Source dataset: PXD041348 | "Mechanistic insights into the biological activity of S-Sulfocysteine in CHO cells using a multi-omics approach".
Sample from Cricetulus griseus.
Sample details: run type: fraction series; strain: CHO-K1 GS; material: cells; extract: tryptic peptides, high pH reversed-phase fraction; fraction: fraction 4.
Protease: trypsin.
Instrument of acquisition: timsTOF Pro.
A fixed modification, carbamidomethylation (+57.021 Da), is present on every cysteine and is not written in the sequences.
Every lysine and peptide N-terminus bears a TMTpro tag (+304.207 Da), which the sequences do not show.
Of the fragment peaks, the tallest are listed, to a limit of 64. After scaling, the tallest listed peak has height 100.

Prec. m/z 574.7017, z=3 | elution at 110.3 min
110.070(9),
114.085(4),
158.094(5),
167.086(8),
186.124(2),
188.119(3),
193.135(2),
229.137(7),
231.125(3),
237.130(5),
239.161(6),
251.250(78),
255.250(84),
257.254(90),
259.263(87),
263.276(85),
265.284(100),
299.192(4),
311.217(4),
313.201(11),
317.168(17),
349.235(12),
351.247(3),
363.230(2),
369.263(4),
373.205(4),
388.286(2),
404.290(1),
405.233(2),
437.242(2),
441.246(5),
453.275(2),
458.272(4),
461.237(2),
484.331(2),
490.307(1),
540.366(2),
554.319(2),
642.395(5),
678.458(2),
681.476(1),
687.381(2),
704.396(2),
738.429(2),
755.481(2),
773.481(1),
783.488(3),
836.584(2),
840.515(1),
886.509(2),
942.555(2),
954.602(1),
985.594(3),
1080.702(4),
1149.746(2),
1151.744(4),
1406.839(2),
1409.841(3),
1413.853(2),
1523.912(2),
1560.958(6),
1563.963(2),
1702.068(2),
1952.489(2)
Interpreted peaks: 158.09 -> y1-NH3, 369.26 -> b1(2+), 441.25 -> y4-NH3, 458.27 -> y4, 554.32 -> y5-NH3, 642.40 -> y6, 755.48 -> y7, 836.58 -> b2, 886.51 -> y8, 985.59 -> y9, 1080.70 -> b4, 1151.74 -> b5
Sequence: KVMLALPSVR
Probability correct: 0.90
Close rivals: none found
Mods: only the fixed ones
Elemental formula: C66[13C]14H142N16[15N]4O18S
Cleavages seen: 6 of 9
Precursor neutral mass: 1721.083 Da
Residues whose order the peaks leave open: P7-R10